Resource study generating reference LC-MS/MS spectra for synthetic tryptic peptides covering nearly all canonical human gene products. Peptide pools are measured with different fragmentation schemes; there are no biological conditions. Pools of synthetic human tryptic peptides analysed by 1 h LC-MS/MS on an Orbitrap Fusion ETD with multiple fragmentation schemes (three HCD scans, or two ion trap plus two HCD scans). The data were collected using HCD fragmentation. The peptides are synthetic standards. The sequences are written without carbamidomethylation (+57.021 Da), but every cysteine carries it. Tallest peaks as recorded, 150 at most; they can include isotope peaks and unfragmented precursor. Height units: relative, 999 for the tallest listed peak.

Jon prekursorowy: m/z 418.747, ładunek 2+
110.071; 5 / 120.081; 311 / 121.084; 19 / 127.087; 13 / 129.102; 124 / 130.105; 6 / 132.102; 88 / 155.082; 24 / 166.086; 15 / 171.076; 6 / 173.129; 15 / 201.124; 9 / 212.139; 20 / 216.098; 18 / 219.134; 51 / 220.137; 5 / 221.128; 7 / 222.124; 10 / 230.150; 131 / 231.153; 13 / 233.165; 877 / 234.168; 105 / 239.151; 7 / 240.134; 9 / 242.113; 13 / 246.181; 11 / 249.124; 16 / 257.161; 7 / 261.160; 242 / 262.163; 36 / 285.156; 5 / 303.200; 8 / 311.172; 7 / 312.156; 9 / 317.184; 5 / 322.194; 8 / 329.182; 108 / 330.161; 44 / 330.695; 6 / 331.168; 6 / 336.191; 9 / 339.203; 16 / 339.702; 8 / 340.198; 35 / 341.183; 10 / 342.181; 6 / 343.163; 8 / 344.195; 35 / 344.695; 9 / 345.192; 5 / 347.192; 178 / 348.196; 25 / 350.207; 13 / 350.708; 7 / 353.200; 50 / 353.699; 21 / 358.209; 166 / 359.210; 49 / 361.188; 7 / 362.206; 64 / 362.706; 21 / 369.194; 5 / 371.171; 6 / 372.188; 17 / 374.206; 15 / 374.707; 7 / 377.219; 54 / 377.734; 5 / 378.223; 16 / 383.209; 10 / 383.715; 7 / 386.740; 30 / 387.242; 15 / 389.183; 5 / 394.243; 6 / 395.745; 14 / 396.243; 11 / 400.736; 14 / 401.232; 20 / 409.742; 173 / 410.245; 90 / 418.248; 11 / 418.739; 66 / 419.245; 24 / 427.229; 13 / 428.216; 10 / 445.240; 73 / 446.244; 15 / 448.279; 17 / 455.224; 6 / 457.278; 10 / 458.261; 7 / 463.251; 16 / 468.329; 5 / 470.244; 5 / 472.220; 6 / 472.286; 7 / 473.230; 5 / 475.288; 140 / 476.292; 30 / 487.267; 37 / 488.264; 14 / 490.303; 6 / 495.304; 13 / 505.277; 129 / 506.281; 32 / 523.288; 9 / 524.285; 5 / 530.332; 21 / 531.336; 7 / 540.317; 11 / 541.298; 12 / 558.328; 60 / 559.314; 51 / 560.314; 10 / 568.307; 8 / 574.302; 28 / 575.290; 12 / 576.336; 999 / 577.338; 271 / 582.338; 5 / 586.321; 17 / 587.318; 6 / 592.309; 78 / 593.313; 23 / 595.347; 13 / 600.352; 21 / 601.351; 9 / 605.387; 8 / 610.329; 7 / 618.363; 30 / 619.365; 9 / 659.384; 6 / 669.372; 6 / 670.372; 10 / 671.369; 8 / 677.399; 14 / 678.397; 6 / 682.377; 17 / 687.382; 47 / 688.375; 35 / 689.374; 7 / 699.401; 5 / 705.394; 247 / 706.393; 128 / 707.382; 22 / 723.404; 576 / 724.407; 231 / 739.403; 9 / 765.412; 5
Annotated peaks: 120.081: imm(F), 121.084: imm(F) isotope, 132.102: y1, 201.124: y2-H2O, 212.139: int(TK-H2O), 216.098: int(QS), 219.134: y2, 220.137: y2 isotope, 221.128: int(FT-CO), 230.150: int(TK), 231.153: int(TK) isotope, 233.165: a2, 234.168: a2 isotope, 249.124: int(FT), 257.161: int(KQ), 261.160: b2, 262.163: b2 isotope, 329.182: y3-H2O, 340.198: int(TKQ-H2O), 344.195: b3-H2O, 347.192: y3, 348.196: y3 isotope, 353.200: b6++, 353.699: b6++ isotope, 358.209: int(TKQ), 359.210: int(FTK-H2O), 362.206: b3, 377.219: int(FTK), 378.223: int(FTK) isotope, 409.742: precursor-H2O++, 410.245: precursor-H2O++ isotope, 445.240: int(TKQS), 446.244: int(TKQS) isotope, 457.278: y4-H2O, 458.261: y4-NH3, 475.288: y4, 476.292: y4 isotope, 490.303: b4, 505.277: int(FTKQ), 506.281: int(FTKQ) isotope, 558.328: y5-H2O, 559.314: y5-NH3, 560.314: y5-NH3 isotope, 576.336: y5, 577.338: y5 isotope, 600.352: b5-H2O, 601.351: b5-H2O isotope, 618.363: b5, 619.365: b5 isotope, 677.399: a6, 678.397: a6 isotope, 687.382: b6-H2O, 705.394: b6, 706.393: b6 isotope, 723.404: y6, 724.407: y6 isotope
Peptide call: IFTKQSI
Assignment confidence: near certain
Modifications: none
Elemental formula: C39H65N9O11
Theoretical neutral mass: 835.4804 Da
Explained intensity: 82%
Cleavages seen: 6 of 6
Observed mass: 835.479 Da
Order not shown by the fragments: none
Probably co-isolated: PGTSSKIF/2 at m/z 418.73, with 155.082: b2, 166.086: y1, 343.163: b4, 671.369: b7, 682.377: y6, 739.403: y7